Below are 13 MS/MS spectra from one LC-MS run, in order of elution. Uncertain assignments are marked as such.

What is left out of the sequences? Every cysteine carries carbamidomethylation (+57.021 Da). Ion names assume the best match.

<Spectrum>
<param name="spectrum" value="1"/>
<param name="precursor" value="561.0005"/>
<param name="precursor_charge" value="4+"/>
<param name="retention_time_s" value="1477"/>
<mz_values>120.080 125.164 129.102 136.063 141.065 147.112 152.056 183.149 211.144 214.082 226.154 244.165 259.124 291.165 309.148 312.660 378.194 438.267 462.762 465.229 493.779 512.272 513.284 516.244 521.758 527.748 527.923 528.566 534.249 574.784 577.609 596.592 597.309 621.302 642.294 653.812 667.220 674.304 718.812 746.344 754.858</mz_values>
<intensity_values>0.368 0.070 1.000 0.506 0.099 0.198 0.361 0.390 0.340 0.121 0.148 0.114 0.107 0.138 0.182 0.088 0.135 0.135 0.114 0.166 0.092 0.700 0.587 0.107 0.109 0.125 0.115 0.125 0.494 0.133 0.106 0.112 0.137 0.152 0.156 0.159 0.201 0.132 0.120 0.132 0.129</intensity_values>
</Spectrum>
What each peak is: 120.080 is immonium F | 129.102 is y1-H2O | 147.112 is y1 | 226.154 is b2 | 291.165 is y3 | 378.194 is y4 | 465.229 is y5 | 534.249 is y6-H3PO4 | 597.309 is b11++ | 746.344 is b14-NH3++ | 754.858 is b14++
Peptide matches:
1) KPLTTSGFHHSEEGTS[Phospho]SSGSK	leaning, 75%
2) KPLTTSGFHHSEEGTSS[Phospho]SGSK	doubtful, 10%

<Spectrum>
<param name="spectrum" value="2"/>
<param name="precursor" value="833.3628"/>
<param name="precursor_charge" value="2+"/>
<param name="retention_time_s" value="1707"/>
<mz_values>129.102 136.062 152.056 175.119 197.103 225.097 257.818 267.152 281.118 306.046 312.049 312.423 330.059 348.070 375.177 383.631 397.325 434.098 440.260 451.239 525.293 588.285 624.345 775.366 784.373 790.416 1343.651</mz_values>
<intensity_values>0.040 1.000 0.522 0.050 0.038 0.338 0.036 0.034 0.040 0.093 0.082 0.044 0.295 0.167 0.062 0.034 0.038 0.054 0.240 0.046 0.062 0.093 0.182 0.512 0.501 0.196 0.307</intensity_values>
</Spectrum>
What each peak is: 175.119 is y1 | 197.103 is a2 | 225.097 is b2 | 375.177 is b4-H2O | 440.260 is y4 | 588.285 is y11-H3PO4++ | 624.345 is y6 | 784.373 is prec-H3PO4++ | 790.416 is y8-H3PO4 | 1343.651 is y13-H3PO4
Peptide matches:
1) HSPAPQCPS[Phospho]PSPPAR	fairly confident, 85%

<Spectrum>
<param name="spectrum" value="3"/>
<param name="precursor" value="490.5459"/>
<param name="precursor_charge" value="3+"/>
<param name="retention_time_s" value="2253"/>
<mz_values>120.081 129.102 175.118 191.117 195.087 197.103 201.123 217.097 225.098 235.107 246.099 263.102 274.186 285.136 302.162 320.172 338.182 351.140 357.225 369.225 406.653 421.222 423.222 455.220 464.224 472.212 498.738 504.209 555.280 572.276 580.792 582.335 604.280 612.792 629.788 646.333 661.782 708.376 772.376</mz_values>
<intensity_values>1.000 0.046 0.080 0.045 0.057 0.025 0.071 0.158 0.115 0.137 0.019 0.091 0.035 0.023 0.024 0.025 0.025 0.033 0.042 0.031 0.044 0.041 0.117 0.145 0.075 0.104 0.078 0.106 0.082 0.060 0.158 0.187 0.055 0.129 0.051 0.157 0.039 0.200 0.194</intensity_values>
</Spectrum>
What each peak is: 120.081 is immonium F | 175.118 is y1 | 195.087 is int(HG) | 197.103 is int(SH-CO) | 201.123 is int(LS) | 225.098 is int(SH) | 235.107 is a2 | 263.102 is b2 | 274.186 is y2 | 320.172 is int(LSH-H2O) | 338.182 is int(LSH) | 357.225 is y3-CH4SO | 421.222 is y3 | 455.220 is y8-H3PO4++ | 472.212 is y8-CH4SO++ | 498.738 is y9-H3PO4++ | 504.209 is y8++ | 555.280 is y10-H3PO4++ | 582.335 is y5-CH4SO | 612.792 is y11-H3PO4++ | 646.333 is y5 | 661.782 is y11++ | 772.376 is y7-H3PO4
Peptide matches:
1) FDLSHGS[Phospho]PQM[Oxidation]VR	confident, 99%

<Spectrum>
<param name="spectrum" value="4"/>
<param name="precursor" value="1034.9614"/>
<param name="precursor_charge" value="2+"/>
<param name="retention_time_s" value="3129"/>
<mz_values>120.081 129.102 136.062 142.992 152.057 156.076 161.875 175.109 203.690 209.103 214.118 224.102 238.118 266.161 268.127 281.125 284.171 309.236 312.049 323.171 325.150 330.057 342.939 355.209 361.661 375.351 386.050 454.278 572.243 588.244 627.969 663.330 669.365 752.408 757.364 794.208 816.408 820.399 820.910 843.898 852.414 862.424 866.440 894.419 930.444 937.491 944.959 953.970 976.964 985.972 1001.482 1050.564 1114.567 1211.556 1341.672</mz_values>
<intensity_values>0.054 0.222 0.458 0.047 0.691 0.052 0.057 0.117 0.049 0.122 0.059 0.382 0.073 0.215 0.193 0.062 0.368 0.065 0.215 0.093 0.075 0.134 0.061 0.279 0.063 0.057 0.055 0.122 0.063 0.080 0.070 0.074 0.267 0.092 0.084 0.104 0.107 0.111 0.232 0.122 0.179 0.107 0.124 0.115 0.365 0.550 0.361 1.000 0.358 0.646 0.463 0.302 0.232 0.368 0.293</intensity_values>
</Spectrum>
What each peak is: 120.081 is immonium F | 129.102 is y1-H2O | 266.161 is y2-H2O | 268.127 is b3-H3PO4 | 284.171 is y2 | 325.150 is b4-H3PO4 | 355.209 is y3 | 454.278 is y4 | 669.365 is y7 | 752.408 is y8-CH4SO | 816.408 is y8 | 843.898 is y17-NH3++ | 852.414 is y17++ | 894.419 is y18-NH3++ | 930.444 is y9 | 937.491 is y10-CH4SO | 985.972 is prec-H3PO4++ | 1001.482 is y10 | 1050.564 is y11-CH4SO | 1114.567 is y11
Peptide matches:
1) S[Phospho]PTGPSNSFLANM[Oxidation]GGTVAHK	fairly confident, 85%
2) SPT[Phospho]GPSNSFLANM[Oxidation]GGTVAHK	doubtful, 10%

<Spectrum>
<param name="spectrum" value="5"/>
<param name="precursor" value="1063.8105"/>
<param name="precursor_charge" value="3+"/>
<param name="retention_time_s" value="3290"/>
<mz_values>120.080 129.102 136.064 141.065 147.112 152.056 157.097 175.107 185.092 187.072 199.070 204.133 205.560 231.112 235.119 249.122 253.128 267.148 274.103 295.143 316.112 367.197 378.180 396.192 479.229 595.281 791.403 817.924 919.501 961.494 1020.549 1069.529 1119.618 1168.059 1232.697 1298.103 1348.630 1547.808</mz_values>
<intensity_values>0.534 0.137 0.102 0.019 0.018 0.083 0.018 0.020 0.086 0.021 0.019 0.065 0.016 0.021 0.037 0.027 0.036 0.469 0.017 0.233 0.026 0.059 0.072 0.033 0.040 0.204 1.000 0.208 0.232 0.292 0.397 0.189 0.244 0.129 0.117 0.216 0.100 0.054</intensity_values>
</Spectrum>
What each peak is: 120.080 is immonium F | 129.102 is y1-H2O | 147.112 is y1 | 157.097 is int(VG) | 187.072 is int(GE) | 204.133 is y2 | 231.112 is int(FT-H2O) | 249.122 is int(FT) | 267.148 is a2 | 274.103 is int(SGE) | 295.143 is b2 | 316.112 is int(GEE) | 367.197 is y3 | 378.180 is b3-H2O | 396.192 is b3 | 479.229 is b4-H2O | 595.281 is y6 | 791.403 is y8 | 817.924 is y16++ | 919.501 is y9 | 961.494 is y19++ | 1020.549 is y10 | 1069.529 is y21++ | 1119.618 is y11 | 1232.697 is y12 | 1298.103 is y26-H3PO4++ | 1348.630 is y27-H3PO4++ | 1547.808 is y15
Peptide matches:
1) FFTTGS[Phospho]DSESESSLSGEELVTKPVGGNYGK	leaning, 65%
2) FFTTGSDS[Phospho]ESESSLSGEELVTKPVGGNYGK	doubtful, 30%

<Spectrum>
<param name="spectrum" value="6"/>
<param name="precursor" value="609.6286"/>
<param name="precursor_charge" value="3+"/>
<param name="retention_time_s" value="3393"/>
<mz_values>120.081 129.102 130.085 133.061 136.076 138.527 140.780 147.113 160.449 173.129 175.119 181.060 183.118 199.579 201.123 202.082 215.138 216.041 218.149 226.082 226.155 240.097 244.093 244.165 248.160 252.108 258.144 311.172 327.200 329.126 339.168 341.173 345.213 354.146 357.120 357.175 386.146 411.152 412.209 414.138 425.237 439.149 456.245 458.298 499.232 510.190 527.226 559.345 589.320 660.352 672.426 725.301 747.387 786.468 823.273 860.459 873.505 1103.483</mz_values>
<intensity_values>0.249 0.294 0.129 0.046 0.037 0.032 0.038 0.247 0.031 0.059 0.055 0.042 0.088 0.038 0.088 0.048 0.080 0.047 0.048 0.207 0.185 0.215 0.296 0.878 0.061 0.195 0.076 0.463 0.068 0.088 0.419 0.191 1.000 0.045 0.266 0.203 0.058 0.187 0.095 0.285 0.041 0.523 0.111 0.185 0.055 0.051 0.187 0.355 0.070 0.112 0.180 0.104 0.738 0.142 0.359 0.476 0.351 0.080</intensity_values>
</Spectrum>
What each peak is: 120.081 is immonium F | 129.102 is y1-H2O | 130.085 is y1-NH3 | 147.113 is y1 | 248.160 is y2 | 252.108 is b2 | 327.200 is y3-H2O | 345.213 is y3 | 458.298 is y4 | 510.190 is b5-NH3 | 527.226 is b5 | 559.345 is y5 | 672.426 is y6 | 786.468 is y7 | 823.273 is b7-H2O | 873.505 is y8
Peptide matches:
1) NHSTSFS[Phospho]LSNLTLPTK	leaning, 70%
2) NHSTS[Phospho]FSLSNLTLPTK	doubtful, 10%
3) NHS[Phospho]TSFSLSNLTLPTK	doubtful, 10%
4) NHST[Phospho]SFSLSNLTLPTK	doubtful, 5%

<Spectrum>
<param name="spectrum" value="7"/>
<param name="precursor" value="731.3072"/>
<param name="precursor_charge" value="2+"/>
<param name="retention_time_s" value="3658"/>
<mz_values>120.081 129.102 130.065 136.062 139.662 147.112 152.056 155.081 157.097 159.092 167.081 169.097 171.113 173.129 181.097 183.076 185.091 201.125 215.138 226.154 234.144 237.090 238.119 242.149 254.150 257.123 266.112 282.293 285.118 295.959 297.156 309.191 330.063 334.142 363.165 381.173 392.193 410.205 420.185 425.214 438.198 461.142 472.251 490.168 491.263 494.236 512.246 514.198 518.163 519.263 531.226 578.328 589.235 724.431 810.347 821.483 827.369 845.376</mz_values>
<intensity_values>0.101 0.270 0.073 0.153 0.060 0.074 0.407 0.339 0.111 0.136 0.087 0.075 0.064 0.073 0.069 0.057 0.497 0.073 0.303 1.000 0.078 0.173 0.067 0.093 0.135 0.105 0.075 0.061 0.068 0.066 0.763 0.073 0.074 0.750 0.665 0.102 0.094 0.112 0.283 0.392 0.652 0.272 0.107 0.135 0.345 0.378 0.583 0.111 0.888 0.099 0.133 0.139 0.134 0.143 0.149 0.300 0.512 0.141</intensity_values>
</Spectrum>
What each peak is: 155.081 is a2 | 183.076 is b2 | 237.090 is y2 | 254.150 is int(PGV) | 266.112 is b3-H3PO4 | 297.156 is int(PAQ) | 334.142 is y3 | 363.165 is b4-H3PO4 | 420.185 is b5-H3PO4 | 425.214 is int(PAQQ) | 461.142 is b4 | 490.168 is a5 | 512.246 is int(PAQQS) | 518.163 is b5 | 531.226 is y5-H2O | 827.369 is y8-H2O | 845.376 is y8
Peptide matches:
1) [Gln->pyro-Glu]-QAT[Phospho]PGVPAQQSPSM	leaning, 70%
2) [Gln->pyro-Glu]-QATPGVPAQQS[Phospho]PSM	doubtful, 25%

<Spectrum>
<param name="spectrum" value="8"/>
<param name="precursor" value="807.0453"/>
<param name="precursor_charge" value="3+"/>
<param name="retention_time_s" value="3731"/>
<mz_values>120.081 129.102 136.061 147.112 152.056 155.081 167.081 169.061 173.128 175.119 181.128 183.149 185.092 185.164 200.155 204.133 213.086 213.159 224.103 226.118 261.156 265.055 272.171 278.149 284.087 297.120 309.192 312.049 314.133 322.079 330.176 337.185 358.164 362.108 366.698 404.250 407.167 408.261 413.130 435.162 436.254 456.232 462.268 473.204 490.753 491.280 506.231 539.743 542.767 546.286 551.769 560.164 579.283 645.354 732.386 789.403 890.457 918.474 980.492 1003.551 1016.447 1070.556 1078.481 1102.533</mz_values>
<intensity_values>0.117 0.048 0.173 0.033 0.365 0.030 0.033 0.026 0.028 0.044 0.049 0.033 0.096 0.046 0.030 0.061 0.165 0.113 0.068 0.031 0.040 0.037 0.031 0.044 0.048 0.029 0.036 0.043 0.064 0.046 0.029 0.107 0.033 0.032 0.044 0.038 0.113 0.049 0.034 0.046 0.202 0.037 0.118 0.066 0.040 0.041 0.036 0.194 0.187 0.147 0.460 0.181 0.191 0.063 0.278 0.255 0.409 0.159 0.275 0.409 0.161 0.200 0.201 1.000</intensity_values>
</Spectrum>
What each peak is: 129.102 is y1-H2O | 147.112 is y1 | 204.133 is y2 | 314.133 is int(PDT) | 366.698 is y8++ | 404.250 is y4 | 436.254 is int(PGPIA) | 462.268 is int(PPGPI) | 491.280 is y5 | 542.767 is y12-H2O++ | 551.769 is y12++ | 732.386 is y8 | 789.403 is y9 | 890.457 is y10 | 918.474 is b11-H3PO4 | 1016.447 is b11 | 1102.533 is y12
Peptide matches:
1) GSST[Phospho]PPGPIAALGMPDTGPGSSSLGK	tentative, 60%
2) GSS[Phospho]TPPGPIAALGMPDTGPGSSSLGK	doubtful, 20%
3) GS[Phospho]STPPGPIAALGMPDTGPGSSSLGK	doubtful, 10%

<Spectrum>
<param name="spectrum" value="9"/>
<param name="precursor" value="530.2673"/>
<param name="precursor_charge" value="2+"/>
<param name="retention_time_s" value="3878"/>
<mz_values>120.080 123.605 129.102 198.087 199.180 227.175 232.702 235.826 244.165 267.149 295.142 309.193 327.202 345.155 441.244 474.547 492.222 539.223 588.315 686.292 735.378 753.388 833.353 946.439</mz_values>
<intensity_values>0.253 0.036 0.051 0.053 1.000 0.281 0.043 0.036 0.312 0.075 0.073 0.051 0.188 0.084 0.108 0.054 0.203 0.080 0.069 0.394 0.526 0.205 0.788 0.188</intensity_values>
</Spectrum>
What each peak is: 120.080 is immonium F | 129.102 is y1-H2O | 199.180 is a2 | 227.175 is b2 | 244.165 is y2 | 267.149 is int(FF-CO) | 295.142 is int(FF) | 327.202 is y3-H3PO4 | 441.244 is y4-H3PO4 | 539.223 is y4 | 588.315 is y5-H3PO4 | 686.292 is y5 | 735.378 is y6-H3PO4 | 833.353 is y6 | 946.439 is y7
Peptide matches:
1) ILFFNT[Phospho]PK	confident, 99%

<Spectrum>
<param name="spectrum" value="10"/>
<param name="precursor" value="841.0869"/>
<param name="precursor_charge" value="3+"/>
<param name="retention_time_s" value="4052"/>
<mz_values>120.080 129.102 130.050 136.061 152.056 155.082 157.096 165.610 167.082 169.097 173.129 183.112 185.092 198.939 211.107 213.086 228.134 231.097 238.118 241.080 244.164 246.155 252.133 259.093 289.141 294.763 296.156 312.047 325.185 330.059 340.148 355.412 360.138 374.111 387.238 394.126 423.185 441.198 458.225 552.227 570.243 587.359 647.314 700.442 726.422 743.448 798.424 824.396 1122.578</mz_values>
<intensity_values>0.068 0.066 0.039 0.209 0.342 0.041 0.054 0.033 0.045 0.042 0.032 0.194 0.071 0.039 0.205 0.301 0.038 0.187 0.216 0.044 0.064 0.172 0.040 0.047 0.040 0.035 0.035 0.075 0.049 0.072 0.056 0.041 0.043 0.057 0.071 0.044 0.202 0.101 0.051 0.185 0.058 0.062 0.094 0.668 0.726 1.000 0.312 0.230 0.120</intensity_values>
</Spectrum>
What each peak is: 129.102 is y1-H2O | 157.096 is y3-H3PO4++ | 183.112 is a2 | 211.107 is b2 | 228.134 is int(AGV) | 244.164 is y2 | 340.148 is b3 | 360.138 is int(ETE) | 423.185 is b4-H2O | 441.198 is b4 | 552.227 is b5-H2O | 570.243 is b5 | 798.424 is y15++ | 1122.578 is y10
Peptide matches:
1) [Gln->pyro-Glu]-QVETEEAGVVTTATASVNLKVS[Phospho]PK	leaning, 75%
2) [Gln->pyro-Glu]-QVETEEAGVVTTATAS[Phospho]VNLKVSPK	doubtful, 10%

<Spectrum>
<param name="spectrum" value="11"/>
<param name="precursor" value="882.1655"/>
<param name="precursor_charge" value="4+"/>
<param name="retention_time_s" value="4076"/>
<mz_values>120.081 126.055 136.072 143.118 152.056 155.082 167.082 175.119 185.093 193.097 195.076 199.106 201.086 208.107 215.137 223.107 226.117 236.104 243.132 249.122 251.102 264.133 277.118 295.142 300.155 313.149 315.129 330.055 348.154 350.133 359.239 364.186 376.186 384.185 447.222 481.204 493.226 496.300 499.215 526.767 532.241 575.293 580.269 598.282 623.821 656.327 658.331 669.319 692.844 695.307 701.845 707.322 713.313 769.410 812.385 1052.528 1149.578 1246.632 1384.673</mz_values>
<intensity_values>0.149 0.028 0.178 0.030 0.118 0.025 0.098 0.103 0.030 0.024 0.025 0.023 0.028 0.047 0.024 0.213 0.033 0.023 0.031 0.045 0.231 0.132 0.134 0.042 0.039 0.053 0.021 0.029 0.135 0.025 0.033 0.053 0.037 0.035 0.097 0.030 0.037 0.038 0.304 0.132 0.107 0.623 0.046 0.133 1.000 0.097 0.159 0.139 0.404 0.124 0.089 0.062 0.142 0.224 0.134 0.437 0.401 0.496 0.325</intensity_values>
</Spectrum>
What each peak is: 120.081 is immonium F | 167.082 is int(PS-H2O) | 175.119 is y1 | 185.093 is int(PS) | 201.086 is int(EA) | 215.137 is int(IE-CO) | 223.107 is a2 | 243.132 is int(IE) | 249.122 is int(FE-CO) | 251.102 is b2 | 277.118 is int(FE) | 295.142 is int(PSQ-H2O) | 300.155 is int(IEG) | 313.149 is int(PSQ) | 315.129 is int(QAD) | 348.154 is int(FEA) | 350.133 is int(EGY) | 359.239 is y3 | 364.186 is b3 | 376.186 is int(VFE) | 384.185 is int(PSQA) | 447.222 is int(YVPS) | 493.226 is b4 | 496.300 is y4 | 499.215 is int(PSQAD) | 526.767 is y9++ | 532.241 is b5-H2O | 575.293 is y10++ | 598.282 is int(PSQADV) | 623.821 is y11++ | 656.327 is y5 | 658.331 is y12-H3PO4++ | 695.307 is b6-H2O | 701.845 is y13-H3PO4++ | 707.322 is y12++ | 713.313 is b6 | 769.410 is y6 | 812.385 is b7 | 1052.528 is y9 | 1149.578 is y10 | 1246.632 is y11
Peptide matches:
1) SYIEGYVPSQADVAVFEAVSS[Phospho]PPPADLCHALR	fairly confident, 90%

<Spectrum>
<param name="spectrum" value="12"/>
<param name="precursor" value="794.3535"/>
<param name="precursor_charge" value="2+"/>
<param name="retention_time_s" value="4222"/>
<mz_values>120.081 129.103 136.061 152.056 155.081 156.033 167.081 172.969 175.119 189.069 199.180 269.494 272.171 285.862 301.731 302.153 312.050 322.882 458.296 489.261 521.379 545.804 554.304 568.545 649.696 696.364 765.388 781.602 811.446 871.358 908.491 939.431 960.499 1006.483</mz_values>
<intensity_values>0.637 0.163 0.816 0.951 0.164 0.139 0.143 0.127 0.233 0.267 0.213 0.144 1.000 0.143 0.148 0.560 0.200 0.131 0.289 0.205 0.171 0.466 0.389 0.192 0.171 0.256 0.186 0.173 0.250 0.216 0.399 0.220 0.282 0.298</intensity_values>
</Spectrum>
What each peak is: 175.119 is y1 | 189.069 is b2 | 272.171 is y2 | 302.153 is b3 | 554.304 is y6-H3PO4 | 811.446 is y9-H3PO4 | 908.491 is y10-H3PO4
Peptide matches:
1) MGLLS[Phospho]PSGIGGVS[Phospho]PR	confident, 99%

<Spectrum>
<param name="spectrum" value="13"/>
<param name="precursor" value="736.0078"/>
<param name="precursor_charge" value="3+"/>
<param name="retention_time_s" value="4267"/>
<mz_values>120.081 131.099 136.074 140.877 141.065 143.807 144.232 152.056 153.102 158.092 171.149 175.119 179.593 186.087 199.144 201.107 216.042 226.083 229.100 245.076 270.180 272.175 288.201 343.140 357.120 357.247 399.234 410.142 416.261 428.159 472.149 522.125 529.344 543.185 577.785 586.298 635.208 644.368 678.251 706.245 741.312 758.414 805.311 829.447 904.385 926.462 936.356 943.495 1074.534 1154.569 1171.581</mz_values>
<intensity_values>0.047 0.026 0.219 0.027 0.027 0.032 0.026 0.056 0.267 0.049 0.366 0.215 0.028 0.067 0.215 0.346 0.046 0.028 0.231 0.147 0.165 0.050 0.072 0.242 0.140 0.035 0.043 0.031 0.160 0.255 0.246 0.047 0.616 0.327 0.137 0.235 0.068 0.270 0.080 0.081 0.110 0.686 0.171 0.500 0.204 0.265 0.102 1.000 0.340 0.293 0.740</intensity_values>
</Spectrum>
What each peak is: 136.074 is immonium Y | 158.092 is y1-NH3 | 171.149 is a2 | 175.119 is y1 | 186.087 is int(NA) | 199.144 is b2 | 201.107 is int(MP-CO) | 216.042 is immonium Y(ph) | 229.100 is int(MP) | 270.180 is b3 | 288.201 is y2 | 343.140 is int(PMN) | 357.120 is int(LY[Phospho]) | 399.234 is y3-NH3 | 416.261 is y3 | 428.159 is int(ALY[Phospho]) | 472.149 is int(LY[Phospho]D) | 522.125 is int(Y[Phospho]DY) | 529.344 is y4 | 543.185 is int(ALY[Phospho]D) | 577.785 is y10-NH3++ | 586.298 is y10++ | 635.208 is int(LY[Phospho]DY) | 644.368 is y5 | 741.312 is b6 | 758.414 is y6 | 829.447 is y7 | 904.385 is b7 | 926.462 is y8-NH3 | 943.495 is y8 | 1074.534 is y9 | 1154.569 is y10-NH3 | 1171.581 is y10
Peptide matches:
1) VVALY[Phospho]DYMPMNANDLQLR	leaning, 80%
2) VVALYDY[Phospho]MPMNANDLQLR	doubtful, 20%

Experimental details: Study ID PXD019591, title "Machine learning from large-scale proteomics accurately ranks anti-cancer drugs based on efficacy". The sample was obtained from Homo sapiens. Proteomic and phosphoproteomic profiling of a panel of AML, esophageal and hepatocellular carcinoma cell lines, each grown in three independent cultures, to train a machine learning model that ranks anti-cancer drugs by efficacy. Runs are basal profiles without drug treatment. Recorded for this sample: material: cancer cell line. The proteins had been digested by trypsin. Acquisition instrument: Q Exactive Plus.